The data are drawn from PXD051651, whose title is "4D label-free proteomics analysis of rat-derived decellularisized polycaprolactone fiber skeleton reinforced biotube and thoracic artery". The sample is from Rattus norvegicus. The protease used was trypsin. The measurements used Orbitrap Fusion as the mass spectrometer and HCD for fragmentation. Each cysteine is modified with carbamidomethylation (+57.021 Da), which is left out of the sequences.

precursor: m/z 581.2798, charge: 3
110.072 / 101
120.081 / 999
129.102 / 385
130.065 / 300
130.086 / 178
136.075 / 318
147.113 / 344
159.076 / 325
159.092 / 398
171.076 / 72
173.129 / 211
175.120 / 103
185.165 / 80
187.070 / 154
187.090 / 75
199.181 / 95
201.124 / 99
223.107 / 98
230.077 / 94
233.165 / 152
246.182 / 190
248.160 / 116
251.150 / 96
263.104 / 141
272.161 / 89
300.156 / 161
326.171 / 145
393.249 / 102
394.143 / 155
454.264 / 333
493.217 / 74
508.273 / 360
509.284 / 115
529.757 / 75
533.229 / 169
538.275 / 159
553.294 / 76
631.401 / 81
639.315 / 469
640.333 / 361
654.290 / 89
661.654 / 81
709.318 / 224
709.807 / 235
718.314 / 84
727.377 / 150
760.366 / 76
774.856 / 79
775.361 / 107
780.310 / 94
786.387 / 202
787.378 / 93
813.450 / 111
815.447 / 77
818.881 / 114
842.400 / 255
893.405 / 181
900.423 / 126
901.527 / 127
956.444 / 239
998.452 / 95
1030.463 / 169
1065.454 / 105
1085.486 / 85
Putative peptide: KPEVWSDNFMDFVK, probability 0.99
Share of listed intensity explained: 46%
Backbone bonds with an ion: 9 of 13
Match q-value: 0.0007
Protein: non-specific serine/threonine protein kinase (Stk4, A0A8I5Y708)
Organism: Rattus norvegicus
Neutral mass: 1740.818 Da
Fragment assignments: F immonium (120.081), y1-H2O (129.102), y1-NH3 (130.086), y1 (147.113), W immonium (159.092), int DN (230.077), y2 (246.182), int PEV (326.171), y3 (393.249), int FMD (394.143), b4 (454.264), y4 (508.273), y5 (639.315), b6 (727.377), y6 (786.387), b7 (842.400), y7 (900.423), b8 (956.444), b9-H2O (1085.486)